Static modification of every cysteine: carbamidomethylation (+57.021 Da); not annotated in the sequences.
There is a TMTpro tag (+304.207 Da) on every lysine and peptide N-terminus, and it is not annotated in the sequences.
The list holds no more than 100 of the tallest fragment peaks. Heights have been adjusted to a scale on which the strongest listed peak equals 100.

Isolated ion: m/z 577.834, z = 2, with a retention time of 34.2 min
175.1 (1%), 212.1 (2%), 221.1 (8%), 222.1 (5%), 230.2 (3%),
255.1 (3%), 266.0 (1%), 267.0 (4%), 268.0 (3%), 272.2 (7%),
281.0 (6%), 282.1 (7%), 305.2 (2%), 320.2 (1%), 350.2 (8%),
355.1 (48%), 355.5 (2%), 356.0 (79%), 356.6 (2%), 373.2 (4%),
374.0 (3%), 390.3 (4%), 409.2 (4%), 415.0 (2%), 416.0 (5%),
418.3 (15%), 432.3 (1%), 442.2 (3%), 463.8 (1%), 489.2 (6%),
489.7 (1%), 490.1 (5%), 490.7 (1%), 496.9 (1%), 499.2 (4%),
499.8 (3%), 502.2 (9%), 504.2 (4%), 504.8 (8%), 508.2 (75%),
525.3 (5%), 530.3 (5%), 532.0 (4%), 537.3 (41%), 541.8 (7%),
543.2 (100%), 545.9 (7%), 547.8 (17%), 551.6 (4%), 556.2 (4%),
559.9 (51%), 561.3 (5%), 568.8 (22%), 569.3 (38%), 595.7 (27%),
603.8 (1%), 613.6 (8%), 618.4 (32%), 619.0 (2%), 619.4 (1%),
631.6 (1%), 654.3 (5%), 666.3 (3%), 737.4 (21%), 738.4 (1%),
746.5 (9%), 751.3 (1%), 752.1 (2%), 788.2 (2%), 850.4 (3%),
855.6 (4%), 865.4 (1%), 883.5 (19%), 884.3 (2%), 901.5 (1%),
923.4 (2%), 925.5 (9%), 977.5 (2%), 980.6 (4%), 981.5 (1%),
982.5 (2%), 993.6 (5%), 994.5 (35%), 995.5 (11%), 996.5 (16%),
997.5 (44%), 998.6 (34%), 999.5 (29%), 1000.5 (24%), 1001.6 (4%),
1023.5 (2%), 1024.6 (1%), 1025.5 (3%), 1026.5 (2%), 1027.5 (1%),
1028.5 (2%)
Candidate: LAEQHPR, very strong, 99%
Mods: only the fixed ones | Calculated mass: 1153.6528 Da | Explained intensity: 19% | Cleavages seen: 6 of 6 | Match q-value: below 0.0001
Ion assignments: y2-NH3 (255.1) | y2 (272.2) | a1 (390.3) | y3 (409.2) | b1 (418.3) | y4 (537.3) | precursor-H2O^2 (569.3) | b3 (618.4) | y5 (666.3) | y6 (737.4) | y6 M+1 (738.4) | b4 (746.5) | b5 (883.5) | b5 M+1 (884.3) | b6 (980.6) | b6 M+1 (981.5)

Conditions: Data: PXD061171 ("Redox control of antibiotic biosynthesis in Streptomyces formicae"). Sample: Streptomyces formicae. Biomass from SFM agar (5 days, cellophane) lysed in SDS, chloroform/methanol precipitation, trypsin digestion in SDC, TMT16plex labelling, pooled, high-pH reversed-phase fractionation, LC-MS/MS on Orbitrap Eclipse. Experimental condition: material: whole-cell biomass; medium: SFM agar; time: 5 days growth. Protease used: trypsin. Peptides were fragmented with CID and the spectra were recorded on Orbitrap Eclipse. MS2 resolution: low (0.5 m/z tolerance).